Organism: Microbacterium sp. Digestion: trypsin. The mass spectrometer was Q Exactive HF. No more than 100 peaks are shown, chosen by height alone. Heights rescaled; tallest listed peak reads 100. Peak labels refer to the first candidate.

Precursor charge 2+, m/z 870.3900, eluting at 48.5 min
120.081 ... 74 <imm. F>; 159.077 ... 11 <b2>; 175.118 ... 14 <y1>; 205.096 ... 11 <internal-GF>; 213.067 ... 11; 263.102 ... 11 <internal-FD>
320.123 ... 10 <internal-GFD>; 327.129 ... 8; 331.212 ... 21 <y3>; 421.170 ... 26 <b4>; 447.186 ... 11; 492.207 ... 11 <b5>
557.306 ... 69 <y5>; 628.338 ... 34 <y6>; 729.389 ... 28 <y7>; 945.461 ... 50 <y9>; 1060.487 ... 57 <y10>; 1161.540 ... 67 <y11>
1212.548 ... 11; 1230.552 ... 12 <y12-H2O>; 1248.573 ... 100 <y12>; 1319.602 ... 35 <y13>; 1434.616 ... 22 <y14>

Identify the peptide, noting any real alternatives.
TGFDASTDSETAPEGVR (99%)

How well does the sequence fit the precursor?
The calculated m/z is 870.3896, so the error is +0.5 ppm.

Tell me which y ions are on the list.
y1, y3, y5, y6, y7, y9, y10, y11, y12, y13 and y14.

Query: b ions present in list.
b2, b4 and b5.

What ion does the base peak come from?
The ion y12 gives the peak at m/z 1248.573; it corresponds to the last 12 residues (STDSETAPEGVR), charge 1+.